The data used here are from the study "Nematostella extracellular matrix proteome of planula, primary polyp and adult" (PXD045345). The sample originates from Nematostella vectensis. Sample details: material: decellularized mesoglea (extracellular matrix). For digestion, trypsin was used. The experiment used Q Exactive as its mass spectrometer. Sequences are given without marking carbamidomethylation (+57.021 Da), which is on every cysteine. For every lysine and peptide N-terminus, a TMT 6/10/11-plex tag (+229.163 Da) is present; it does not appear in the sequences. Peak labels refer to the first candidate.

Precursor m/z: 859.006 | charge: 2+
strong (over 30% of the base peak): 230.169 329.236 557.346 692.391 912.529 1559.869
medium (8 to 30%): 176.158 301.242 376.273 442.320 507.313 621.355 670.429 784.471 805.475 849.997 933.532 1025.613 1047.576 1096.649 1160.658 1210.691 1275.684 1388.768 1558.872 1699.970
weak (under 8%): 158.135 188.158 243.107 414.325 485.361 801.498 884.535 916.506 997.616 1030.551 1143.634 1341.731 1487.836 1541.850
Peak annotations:
376.273	y1
507.313	y2
621.355	y3
692.391	y4
805.475	y5
933.532	y6
1047.576	y7
1160.658	y8
1275.684	y9
1388.768	y10
329.236	b1
442.320	b2
557.346	b3
670.429	b4
784.471	b5
912.529	b6
1025.613	b7
1096.649	b8
1210.691	b9
1341.731	b10
916.506	y6-17
1030.551	y7-17
1143.634	y8-17
301.242	a1
414.325	a2
884.535	a6
997.616	a7
849.997	prec-18(2+)
243.107	int(NQ)
230.169	cleaved tag
Candidate peptides: {"VLDLNQIANMK": 0.99}
Theoretical neutral mass: 1716.0010 Da
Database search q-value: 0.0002
Protein match: 26S proteasome non-ATPase regulatory subunit 13 (NEMVEDRAFT_v1g79078, A7RF73)
Position in protein: 340-350
Species: Nematostella vectensis
Precursor neutral mass: 1715.997 Da
Order not shown by the fragments: none